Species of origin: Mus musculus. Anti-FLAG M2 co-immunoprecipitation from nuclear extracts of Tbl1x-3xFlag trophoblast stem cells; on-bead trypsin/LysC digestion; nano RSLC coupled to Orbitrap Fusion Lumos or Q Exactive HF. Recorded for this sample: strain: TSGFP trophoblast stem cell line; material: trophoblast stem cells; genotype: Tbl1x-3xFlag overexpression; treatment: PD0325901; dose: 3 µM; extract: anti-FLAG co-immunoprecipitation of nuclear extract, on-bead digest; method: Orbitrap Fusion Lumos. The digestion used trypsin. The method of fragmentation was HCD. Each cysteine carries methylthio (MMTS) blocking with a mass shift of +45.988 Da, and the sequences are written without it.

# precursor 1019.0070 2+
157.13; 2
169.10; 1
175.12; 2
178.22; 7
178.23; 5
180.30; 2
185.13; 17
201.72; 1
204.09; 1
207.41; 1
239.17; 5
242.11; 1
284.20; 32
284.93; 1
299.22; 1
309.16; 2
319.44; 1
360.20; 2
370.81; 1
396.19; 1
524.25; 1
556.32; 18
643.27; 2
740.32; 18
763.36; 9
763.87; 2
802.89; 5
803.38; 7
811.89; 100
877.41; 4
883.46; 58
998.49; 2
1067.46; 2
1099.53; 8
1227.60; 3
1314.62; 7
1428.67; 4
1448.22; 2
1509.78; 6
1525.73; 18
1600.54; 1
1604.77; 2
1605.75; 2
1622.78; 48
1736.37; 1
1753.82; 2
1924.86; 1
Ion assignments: 175.12: y1 +R; 360.20: y4 +GGA; 556.32: y6 +PV; 883.46: y9 +PTE; 998.49: y10 +D; 1099.53: y11 +T; 1227.60: y12 +Q; 1314.62: y13 +S; 1428.67: y14 +N; 1525.73: y15 +P; 763.36: y15 2+; 1622.78: y16 +P; 811.89: y16 2+; 1753.82: y17 +M; 877.41: y17 2+; 185.13: b2 +AL; 284.20: b3 +V; 1604.77: y16-H2O; 1605.75: y16-NH3; 802.89: y16-H2O 2+; 803.38: y16-NH3 2+; 157.13: a2; 309.16: int(PPN); 396.19: int(PPNS); 524.25: int(PPNSQ); 643.27: int(PNSQTD)
Plausible peptides:
#1 ALVMPPNSQTDPTEPVGGAR, 99%
Share of listed intensity explained: 85%
Protein match: Retrotransposon-derived protein PEG10 (Peg10, Q7TN75)
Location: 310-329
Precursor neutral mass: 2035.999 Da